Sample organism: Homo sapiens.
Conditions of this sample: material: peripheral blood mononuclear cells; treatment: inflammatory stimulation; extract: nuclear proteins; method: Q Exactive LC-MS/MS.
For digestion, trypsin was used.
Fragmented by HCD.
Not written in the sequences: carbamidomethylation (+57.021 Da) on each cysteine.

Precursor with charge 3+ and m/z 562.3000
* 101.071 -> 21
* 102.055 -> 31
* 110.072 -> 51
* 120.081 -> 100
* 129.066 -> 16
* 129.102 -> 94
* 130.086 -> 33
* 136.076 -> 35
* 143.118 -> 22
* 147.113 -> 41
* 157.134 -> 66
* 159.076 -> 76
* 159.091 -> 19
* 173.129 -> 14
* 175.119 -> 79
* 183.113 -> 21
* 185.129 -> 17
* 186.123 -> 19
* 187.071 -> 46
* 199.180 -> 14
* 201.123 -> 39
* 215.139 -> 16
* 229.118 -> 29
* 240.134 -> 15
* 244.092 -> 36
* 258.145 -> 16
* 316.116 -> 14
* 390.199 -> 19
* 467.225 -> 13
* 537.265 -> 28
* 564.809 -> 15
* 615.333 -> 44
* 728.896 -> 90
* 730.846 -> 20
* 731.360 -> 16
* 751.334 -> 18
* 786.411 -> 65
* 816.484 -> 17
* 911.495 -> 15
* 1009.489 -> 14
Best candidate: IDGGITGALRQEAIDR (confidence 0.90)
Modifications: none; Molecular formula: C70H121N23O25; Theoretical neutral mass: 1683.8904 Da; Precursor mass error: -7.2 ppm; Intensity explained: 32%; Bond coverage: 5 of 15
Interpreted peaks:
* 101.071 -> 21 "imm. Q"
* 102.055 -> 31 "imm. E"
* 110.072 -> 51 "unknown"
* 120.081 -> 100 "unknown"
* 129.066 -> 16 "unknown"
* 129.102 -> 94 "unknown"
* 130.086 -> 33 "unknown"
* 136.076 -> 35 "unknown"
* 143.118 -> 22 "unknown"
* 147.113 -> 41 "unknown"
* 157.134 -> 66 "unknown"
* 159.076 -> 76 "unknown"
* 159.091 -> 19 "unknown"
* 173.129 -> 14 "unknown"
* 175.119 -> 79 "y1"
* 183.113 -> 21 "unknown"
* 185.129 -> 17 "unknown"
* 186.123 -> 19 "unknown"
* 187.071 -> 46 "unknown"
* 199.180 -> 14 "unknown"
* 201.123 -> 39 "a2"
* 215.139 -> 16 "unknown"
* 229.118 -> 29 "b2"
* 240.134 -> 15 "unknown"
* 244.092 -> 36 "unknown"
* 258.145 -> 16 "a3"
* 316.116 -> 14 "unknown"
* 390.199 -> 19 "unknown"
* 467.225 -> 13 "unknown"
* 537.265 -> 28 "unknown"
* 564.809 -> 15 "y10 2+"
* 615.333 -> 44 "y11 2+"
* 728.896 -> 90 "y14 2+"
* 730.846 -> 20 "unknown"
* 731.360 -> 16 "unknown"
* 751.334 -> 18 "unknown"
* 786.411 -> 65 "y15 2+"
* 816.484 -> 17 "unknown"
* 911.495 -> 15 "unknown"
* 1009.489 -> 14 "unknown"